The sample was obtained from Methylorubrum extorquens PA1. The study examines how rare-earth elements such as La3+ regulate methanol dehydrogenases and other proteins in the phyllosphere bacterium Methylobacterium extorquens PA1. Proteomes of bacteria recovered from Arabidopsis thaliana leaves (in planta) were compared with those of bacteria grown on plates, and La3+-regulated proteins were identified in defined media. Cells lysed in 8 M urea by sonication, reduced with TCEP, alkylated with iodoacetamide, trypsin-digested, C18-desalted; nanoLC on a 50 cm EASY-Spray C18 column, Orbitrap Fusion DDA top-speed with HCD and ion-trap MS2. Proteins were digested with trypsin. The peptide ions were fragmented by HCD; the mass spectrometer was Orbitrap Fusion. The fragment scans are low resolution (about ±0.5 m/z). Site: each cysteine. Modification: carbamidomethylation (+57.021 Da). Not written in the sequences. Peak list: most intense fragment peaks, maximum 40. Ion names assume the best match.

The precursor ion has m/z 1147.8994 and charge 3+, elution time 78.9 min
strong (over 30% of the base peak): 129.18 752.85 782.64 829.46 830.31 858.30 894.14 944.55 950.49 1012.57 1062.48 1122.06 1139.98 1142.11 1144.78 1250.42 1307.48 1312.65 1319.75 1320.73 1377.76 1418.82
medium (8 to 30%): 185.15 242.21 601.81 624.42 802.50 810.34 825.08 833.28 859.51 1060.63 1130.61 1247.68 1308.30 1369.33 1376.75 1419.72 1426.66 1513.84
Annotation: 129.18 is y1-H2O, 242.21 is b2, 752.85 is y13++, 802.50 is b7-NH3, 829.46 is y7, 830.31 is y7 isotope, 944.55 is y8, 950.49 is b8, 1012.57 is y18++, 1062.48 is y19++ or b21++, 1142.11 is p-H2O+++, 1307.48 is b25++, 1319.75 is b13 or y11, 1376.75 is y12, 1418.82 is b14, 1419.72 is b14 isotope, 1426.66 is y27++
Candidate sequences:
- KLANYTQMGGGVVVFSLDGKGPYDDPNVGEWK: fairly high
Modifications: none | Theoretical neutral mass: 3440.6711 Da | Mass error: +1.5 ppm | Explained intensity: 50% | Backbone bonds with an ion: 8 of 31 | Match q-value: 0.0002 | Observed mass: 3440.676 Da